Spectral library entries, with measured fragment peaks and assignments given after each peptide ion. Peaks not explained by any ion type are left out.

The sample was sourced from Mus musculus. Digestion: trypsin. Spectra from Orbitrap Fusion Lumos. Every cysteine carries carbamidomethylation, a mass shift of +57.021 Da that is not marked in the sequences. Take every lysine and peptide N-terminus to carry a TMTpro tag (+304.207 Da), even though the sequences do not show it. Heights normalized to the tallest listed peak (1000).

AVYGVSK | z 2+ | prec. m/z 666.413
(376.251,1000)(b1) (451.319,734)(y1)
(475.319,632)(b2) (305.214,596)(intact tag)
(538.351,516)(y2) (695.403,460)(b4)
(857.503,341)(y5) (694.440,314)(y4)
(638.382,298)(b3) (348.256,278)(a1)
(794.472,248)(b5) (956.571,183)(y6)
(136.076,153)(immonium Y) (447.325,142)(a2)
(637.419,139)(y3) (610.388,118)(a3)
(766.478,106)(a5) (881.504,83)(b6)
(320.160,40)(int(VYG)) (864.499,38)(b6-H2O 13C)
(863.494,37)(b6-H2O) (520.341,25)(y2-H2O)
Posterior probability: 0.99

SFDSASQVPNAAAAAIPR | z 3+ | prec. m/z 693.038
(951.535,1000)(y10) (305.214,515)(intact tag)
(175.118,500)(y1) (654.341,410)(b3)
(741.372,290)(b4) (120.080,248)(immonium F)
(723.363,210)(b4-H2O) (812.411,202)(b5)
(1027.498,145)(b7) (740.441,142)(y8)
(669.401,142)(y7) (539.315,134)(b2)
(854.481,120)(y9) (598.365,112)(y6)
(272.171,108)(y2) (158.092,105)(y1-NH3)
(527.329,102)(y5) (899.441,101)(b6)
(255.144,93)(y2-NH3)
Posterior probability: 0.99

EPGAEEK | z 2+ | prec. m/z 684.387
(434.256,1000)(b1) (934.514,792)(y6)
(406.261,420)(a1) (305.214,409)(intact tag)
(451.319,344)(y1) (580.361,206)(y2)
(355.161,108)(int(PGAE)) (837.462,108)(y5)
(226.118,86)(int(PGA)) (484.203,85)(int(PGAEE))
(788.409,83)(b5) (917.453,83)(b6)
(709.404,81)(y3) (659.367,63)(b4)
(588.330,63)(b3) (631.372,58)(a4)
(916.504,52)(y6-H2O) (780.442,51)(y4)
(562.352,30)(y2-H2O)
Posterior probability: 0.99

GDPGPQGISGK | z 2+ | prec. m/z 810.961
(477.262,1000)(b2) (1144.661,547)(y9)
(595.372,377)(y3) (765.477,187)(y5)
(508.340,152)(y2) (990.588,146)(y7)
(305.214,143)(intact tag) (451.319,141)(y1)
(631.336,131)(b4) (550.297,103)(int(PGPQGI))
(913.468,101)(b7) (362.236,92)(b1)
(283.140,91)(int(GPQ)) (226.118,88)(int(PQ))
(380.192,83)(int(PGPQ)) (437.213,83)(int(PGPQG))
(708.456,64)(y4) (856.445,59)(b6)
(1047.611,57)(y8) (155.081,50)(int(PG))
(828.452,49)(a6) (1026.549,47)(b8)
(495.797,39)(y7^2) (171.113,37)(int(GI))
(1126.656,35)(y9-H2O) (334.242,34)(a1)
(1113.584,33)(b9) (603.342,32)(a4)
(613.325,25)(b4-H2O) (728.383,24)(b5)
(340.160,20)(int(GPQG)) (186.087,17)(int(QG))
(198.123,16)(int(PQ-CO))
Posterior probability: 0.99

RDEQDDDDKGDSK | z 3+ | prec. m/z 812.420
(1293.548,1000)(b8) (948.466,958)(b5)
(2435.233,912)(p) (1063.495,798)(b6)
(1178.522,766)(b7) (538.351,446)(y2)
(576.342,356)(b2) (305.214,241)(intact tag)
(705.384,173)(b3) (451.320,153)(y1)
(1276.528,141)(b8-NH3) (461.315,130)(b1)
(1142.701,119)(y5) (1257.729,103)(y6)
(559.316,101)(b2-NH3) (1046.470,101)(b6-NH3)
(677.390,93)(a3) (1161.497,93)(b7-NH3)
(931.444,81)(b5-NH3) (710.400,80)(y4)
(833.443,74)(b4) (1879.887,59)(b11-H2O)
(605.357,49)(int(DKG)) (1984.929,46)(b12)
(653.379,38)(y3) (1160.508,35)(b7-H2O)
(647.278,33)(b8^2) (589.767,30)(b7^2)
(532.252,26)(b6^2) (688.357,26)(b3-NH3)
(686.881,26)(y7^2) (984.463,23)(b12-NH3^2)
Posterior probability: 0.99

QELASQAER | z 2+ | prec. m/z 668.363
(175.119,1000)(y1) (562.315,642)(b2)
(774.409,595)(y7) (675.398,426)(b3)
(305.214,338)(intact tag) (746.435,317)(b4)
(903.449,283)(y8) (433.272,266)(b1)
(287.134,210)(y2-NH3) (358.172,189)(y3-NH3)
(158.092,183)(y1-NH3) (661.325,169)(y6)
(833.467,153)(b5) (375.198,137)(y3)
(405.277,124)(a1) (590.288,124)(y5)
(503.256,121)(y4) (304.161,103)(y2)
(534.319,91)(a2) (815.456,89)(b5-H2O)
(647.403,81)(a3) (944.498,78)(b6-NH3)
(659.359,74)(p-H2O^2)
Posterior probability: 0.99